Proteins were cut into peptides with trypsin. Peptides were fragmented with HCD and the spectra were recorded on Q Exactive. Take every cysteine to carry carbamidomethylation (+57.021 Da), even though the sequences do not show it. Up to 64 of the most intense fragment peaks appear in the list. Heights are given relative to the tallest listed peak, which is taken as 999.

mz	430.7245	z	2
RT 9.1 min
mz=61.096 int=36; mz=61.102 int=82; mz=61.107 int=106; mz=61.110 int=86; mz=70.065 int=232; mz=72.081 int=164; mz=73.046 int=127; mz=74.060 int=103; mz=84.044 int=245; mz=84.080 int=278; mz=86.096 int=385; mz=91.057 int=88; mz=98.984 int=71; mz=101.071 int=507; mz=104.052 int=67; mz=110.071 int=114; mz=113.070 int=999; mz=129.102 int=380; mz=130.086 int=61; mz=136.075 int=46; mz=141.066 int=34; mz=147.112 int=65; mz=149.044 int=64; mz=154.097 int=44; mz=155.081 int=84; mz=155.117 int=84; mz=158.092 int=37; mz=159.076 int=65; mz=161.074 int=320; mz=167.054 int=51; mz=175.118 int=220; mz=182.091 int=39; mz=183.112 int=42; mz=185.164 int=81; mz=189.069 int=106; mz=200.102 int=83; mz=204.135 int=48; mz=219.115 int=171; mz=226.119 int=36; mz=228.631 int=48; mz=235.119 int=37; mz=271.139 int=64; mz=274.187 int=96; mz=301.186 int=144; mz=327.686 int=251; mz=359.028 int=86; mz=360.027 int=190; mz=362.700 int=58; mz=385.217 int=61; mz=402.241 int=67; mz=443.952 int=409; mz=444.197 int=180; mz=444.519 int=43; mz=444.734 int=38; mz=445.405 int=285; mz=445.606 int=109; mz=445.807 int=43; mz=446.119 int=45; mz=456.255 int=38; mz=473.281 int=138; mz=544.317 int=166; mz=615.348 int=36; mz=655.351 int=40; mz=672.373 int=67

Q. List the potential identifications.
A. GMQAAQVR - high, 99%

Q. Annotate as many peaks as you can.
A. 101.071 [immonium Q] | 161.074 [a2] | 84.044 [immonium Q-NH3] | 175.118 [y1] | 544.317 [y5] | 72.081 [immonium V] | 473.281 [y4] | 189.069 [b2] | 274.187 [y2] | 672.373 [y6] | 104.052 [immonium M] | 402.241 [y3] | 385.217 [y3-NH3] | 228.631 [y4-NH3^2] | 655.351 [y6-NH3] | 456.255 [y4-NH3] | 158.092 [y1-NH3]

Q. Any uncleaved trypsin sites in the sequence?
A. Zero missed sites.

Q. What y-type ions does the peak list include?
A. y1, y2, y3, y4, y5 and y6.

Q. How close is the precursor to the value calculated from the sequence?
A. The theoretical m/z is 430.7240, which gives an error of +1.2 ppm.